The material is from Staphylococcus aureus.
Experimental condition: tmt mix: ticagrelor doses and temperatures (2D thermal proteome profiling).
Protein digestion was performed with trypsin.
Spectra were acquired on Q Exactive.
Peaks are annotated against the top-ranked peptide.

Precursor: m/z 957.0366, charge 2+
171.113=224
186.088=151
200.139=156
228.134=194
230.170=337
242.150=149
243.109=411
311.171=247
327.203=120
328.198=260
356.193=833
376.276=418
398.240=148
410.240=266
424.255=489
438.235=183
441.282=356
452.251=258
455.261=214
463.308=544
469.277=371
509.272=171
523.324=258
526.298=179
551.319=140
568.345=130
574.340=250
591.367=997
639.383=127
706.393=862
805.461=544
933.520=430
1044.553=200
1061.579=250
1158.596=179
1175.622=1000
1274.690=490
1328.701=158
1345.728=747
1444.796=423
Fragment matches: y1 = 376.276 | y2 = 463.308 | y3 = 591.367 | y4 = 706.393 | y5 = 805.461 | y6 = 933.520 | y7 = 1061.579 | y8 = 1175.622 | y9 = 1274.690 | y10 = 1345.728 | y11 = 1444.796 | b2 = 171.113 | b3 = 242.150 | b4 = 356.193 | b5 = 469.277 | b6 = 568.345 | b7 = 639.383 | y3-NH3 = 574.340 | y7-NH3 = 1044.553 | y8-NH3 = 1158.596 | y10-NH3 = 1328.701 | b5-NH3 = 452.251 | b6-NH3 = 551.319 | a4 = 328.198 | a5 = 441.282 | internal AN = 186.088 | internal NI-CO = 200.139 | internal NI = 228.134 | internal NQ = 243.109 | internal NIV = 327.203 | internal ANIV = 398.240 | whole tag = 230.170
Sequence: LGANIVAVNQQVDQSK[TMT6plex] (prob. 99%)
Elemental formula: C79[13C]4H142N23[15N]O27; Monoisotopic mass: 1912.0581 Da; Precursor mass error: +0.3 ppm; Backbone bonds with an ion: 14 of 15